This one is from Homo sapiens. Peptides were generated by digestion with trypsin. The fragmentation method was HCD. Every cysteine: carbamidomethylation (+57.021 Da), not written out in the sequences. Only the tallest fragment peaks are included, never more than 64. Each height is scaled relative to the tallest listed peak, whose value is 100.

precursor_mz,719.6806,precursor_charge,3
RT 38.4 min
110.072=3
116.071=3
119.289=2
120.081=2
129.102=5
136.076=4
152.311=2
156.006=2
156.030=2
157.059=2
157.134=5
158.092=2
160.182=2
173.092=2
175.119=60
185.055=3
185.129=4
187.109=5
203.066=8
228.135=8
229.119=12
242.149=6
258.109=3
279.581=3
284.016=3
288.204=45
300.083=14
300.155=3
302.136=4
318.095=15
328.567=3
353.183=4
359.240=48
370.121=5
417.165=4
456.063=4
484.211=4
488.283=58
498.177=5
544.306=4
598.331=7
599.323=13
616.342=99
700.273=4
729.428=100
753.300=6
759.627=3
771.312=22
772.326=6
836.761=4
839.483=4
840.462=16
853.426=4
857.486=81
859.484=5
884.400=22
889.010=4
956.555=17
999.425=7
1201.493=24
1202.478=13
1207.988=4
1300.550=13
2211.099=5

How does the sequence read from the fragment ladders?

Neutral mass 2156.020 Da (precursor m/z 719.6806, 3+).

y ions, from the C-terminus, starting at water plus a proton (19.018):
y1 175.119: +156.101 = R
y2 288.204: +113.085 = L/I
y3 359.240: +71.036 = A
y4 488.283: +129.043 = E
y5 616.342: +128.059 = Q
y6 729.428: +113.086 = L/I
y7 857.486: +128.058 = Q
y8 956.555: +99.069 = V
Last y ion to MH+: 1200.47 = unidentified residues

b ions in order from the N-terminus, measured from a proton (1.007):
b 498.177: +497.170 = unidentified residues
b 700.273: +202.096 = a gap that could be A + M, or T + T
b 771.312: +71.039 = A
b 884.400: +113.088 = L/I
b 999.425: +115.025 = D
b 1300.550: +301.125 = a gap that could be D + W

Joining the ladders at b 999.425 and y 956.555: 202.05 = a gap that could be D + S

The steps fix (497.170 Da)(202.096 Da)ALD(202.05 Da)VQLQEALR, where a mass stands for residues that they leave open. Mass does not tell L from I, so L stands for either.

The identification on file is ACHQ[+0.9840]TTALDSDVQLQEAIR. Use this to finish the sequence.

497.170: AC[+57.0215]HQ[+0.9840], 497.169 by calculation
202.096: TT, 202.095 by calculation
202.05: SD, 202.059 by calculation
The whole peptide comes to 2156.017 Da, against 2156.020 measured.

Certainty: 99%
Ions assigned: y6 729.428, y5 616.342, y7 857.486, y1 175.119, y4 488.283, y3 359.240, y2 288.204, b8 884.400, b7 771.312, y8 956.555, y7-NH3 840.462, int(DSD) 318.095, int(DSD-H2O) 300.083, b12 1300.550, int(LD) 229.119, int(DS) 203.066, int(VQ) 228.135, b9 999.425, y5-H2O 598.331, int(QL) 242.149, b7-H2O 753.300, b4 498.177, int(AL-CO) 157.134, int(AL) 185.129, b6 700.273, y7-H2O 839.483, int(SDV) 302.136, int(DSDV) 417.165, int(DS-H2O) 185.055, int(QE) 258.109, int(ALD) 300.155, H immonium 110.072, int(TA) 173.092, y1-NH3 158.092